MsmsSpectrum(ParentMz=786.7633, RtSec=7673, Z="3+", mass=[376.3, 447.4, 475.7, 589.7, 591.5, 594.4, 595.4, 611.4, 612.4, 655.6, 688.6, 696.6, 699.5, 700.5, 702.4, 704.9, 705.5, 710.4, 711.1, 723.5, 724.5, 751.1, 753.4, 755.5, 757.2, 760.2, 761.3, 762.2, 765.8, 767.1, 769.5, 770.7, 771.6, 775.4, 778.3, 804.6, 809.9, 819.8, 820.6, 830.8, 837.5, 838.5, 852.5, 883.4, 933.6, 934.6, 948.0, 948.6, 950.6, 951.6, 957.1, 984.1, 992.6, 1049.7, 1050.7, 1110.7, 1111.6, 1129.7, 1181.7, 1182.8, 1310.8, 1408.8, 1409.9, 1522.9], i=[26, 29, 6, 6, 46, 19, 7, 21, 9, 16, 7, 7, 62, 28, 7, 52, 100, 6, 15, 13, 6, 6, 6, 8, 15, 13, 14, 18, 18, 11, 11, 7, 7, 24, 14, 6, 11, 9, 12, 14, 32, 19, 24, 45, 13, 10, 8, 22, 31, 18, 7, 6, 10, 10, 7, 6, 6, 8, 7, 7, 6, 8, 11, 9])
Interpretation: [TMT6plex]-QDLLPADQAQVLNEM[Oxidation]AK[TMT6plex]
Assignment confidence: 99%
Could also be: -
Modified residues: a TMT 6/10/11-plex tag on the N-terminus, oxidation on M15 and a TMT 6/10/11-plex tag on K17 | Monoisotopic mass: 2357.2666 Da | Share of listed intensity explained: 52% | Bond coverage: 10 of 16 | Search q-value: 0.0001 | From protein: Protein TMED8 (TMED8, Q6PL24) | Residues: 96-112 | Species: Homo sapiens | Order not fixed by the main ion series: Q1-L4, P5-Q8
Annotated peaks:
376.3 y(1)
447.4 y(2)
475.7 y(6)^2
589.7 y(8)^2
591.5 b(9)^2
594.4 y(3)
595.4 y(3) iso1
655.6 b(10)^2
699.5 b(4)
700.5 b(4) iso1
704.9 b(11)^2
723.5 y(4)
724.5 y(4) iso1
761.3 b(12)^2
830.8 y(13)^2
837.5 y(5)
838.5 y(5) iso1
883.4 b(14)^2
933.6 y(6)-17
950.6 y(6)
951.6 y(6) iso1
1049.7 y(7)
1050.7 y(7) iso1
1110.7 b(8)
1181.7 b(9)
1408.8 b(11)

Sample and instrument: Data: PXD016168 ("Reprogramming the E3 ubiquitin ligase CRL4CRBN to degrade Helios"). Source organism: Homo sapiens. Experimental condition: run type: fraction series; strain: Jurkat; material: cells; health: T-cell acute lymphoblastic leukemia cell line; time: 4 hours; tmt channels: vehicle (DMSO) x3, ALV1 1 µM, ALV2 1 µM; fraction: 21. The enzyme used for digestion was trypsin. Fragmentation by CID; spectra measured on Orbitrap Fusion Lumos. Fragment m/z values are accurate only to about 0.5.